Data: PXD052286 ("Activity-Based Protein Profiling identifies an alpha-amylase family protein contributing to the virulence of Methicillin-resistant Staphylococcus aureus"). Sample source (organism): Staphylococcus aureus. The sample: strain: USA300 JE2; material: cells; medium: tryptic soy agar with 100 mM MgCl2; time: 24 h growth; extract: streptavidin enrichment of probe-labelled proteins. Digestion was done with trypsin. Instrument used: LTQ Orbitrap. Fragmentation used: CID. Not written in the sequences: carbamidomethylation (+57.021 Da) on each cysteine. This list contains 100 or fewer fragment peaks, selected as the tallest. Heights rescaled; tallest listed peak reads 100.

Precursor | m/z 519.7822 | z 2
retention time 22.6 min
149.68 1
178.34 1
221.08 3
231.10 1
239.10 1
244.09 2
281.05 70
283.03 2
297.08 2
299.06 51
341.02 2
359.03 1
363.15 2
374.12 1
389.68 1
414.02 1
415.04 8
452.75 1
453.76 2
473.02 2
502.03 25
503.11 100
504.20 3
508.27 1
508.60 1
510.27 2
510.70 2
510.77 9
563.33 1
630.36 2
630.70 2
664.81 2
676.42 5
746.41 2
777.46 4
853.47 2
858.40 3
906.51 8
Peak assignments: y3 (363.15), b5 (563.33), b6 (676.42), b7 (777.46), b8 (906.51), b8++ (453.76), y2-H2O (244.09), precursor-H2O++ (510.77)
Candidate: IALHQLTEN (fair, 70%); something unlisted (speculative, 30%)
Observed mass: 1037.550 Da